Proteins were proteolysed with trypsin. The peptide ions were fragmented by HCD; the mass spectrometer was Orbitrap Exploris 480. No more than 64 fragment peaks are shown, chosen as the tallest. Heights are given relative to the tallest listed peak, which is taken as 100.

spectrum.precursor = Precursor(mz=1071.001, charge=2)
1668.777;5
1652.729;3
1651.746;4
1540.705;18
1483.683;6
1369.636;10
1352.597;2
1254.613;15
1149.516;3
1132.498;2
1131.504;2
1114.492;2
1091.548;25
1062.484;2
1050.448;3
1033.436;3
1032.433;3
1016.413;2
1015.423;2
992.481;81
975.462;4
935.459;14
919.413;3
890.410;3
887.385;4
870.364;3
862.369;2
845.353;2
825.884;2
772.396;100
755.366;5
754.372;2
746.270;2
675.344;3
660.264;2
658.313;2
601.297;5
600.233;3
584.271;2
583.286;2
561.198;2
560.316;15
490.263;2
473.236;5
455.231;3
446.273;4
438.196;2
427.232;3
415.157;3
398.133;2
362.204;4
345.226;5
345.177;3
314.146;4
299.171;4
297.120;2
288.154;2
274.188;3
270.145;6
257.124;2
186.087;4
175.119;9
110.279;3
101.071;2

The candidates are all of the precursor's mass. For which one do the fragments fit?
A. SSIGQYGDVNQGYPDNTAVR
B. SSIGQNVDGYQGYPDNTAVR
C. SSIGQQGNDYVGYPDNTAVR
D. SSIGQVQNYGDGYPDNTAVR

C

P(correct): 99%
Peak labels: imm(Q) = 101.071 | y1 = 175.119 | int. GQ = 186.087 | int. QQ = 257.124 | b3-H2O = 270.145 | y2 = 274.188 | b3 = 288.154 | int. IGQ = 299.171 | int. GQQ = 314.146 | b4 = 345.177 | y3 = 345.226 | int. QGND = 415.157 | int. IGQQ = 427.232 | y4 = 446.273 | b5 = 473.236 | y5 = 560.316 | b6-H2O = 583.286 | b6-NH3 = 584.271 | b6 = 601.297 | b7 = 658.313 | y6 = 675.344 | y7-NH3 = 755.366 | y7 = 772.396 | y15-H2O^2 = 825.884 | b9-NH3 = 870.364 | b9 = 887.385 | y8 = 935.459 | y9-NH3 = 975.462 | y9 = 992.481 | b10-H2O = 1032.433 | b10-H2O+i = 1033.436 | b10 = 1050.448 | precursor-NH3^2 = 1062.484 | y10 = 1091.548 | b11-H2O = 1131.504 | b11-NH3 = 1132.498 | b11 = 1149.516 | y11 = 1254.613 | y12 = 1369.636 | y13 = 1483.683 | y14 = 1540.705 | y15-NH3 = 1651.746 | y15 = 1668.777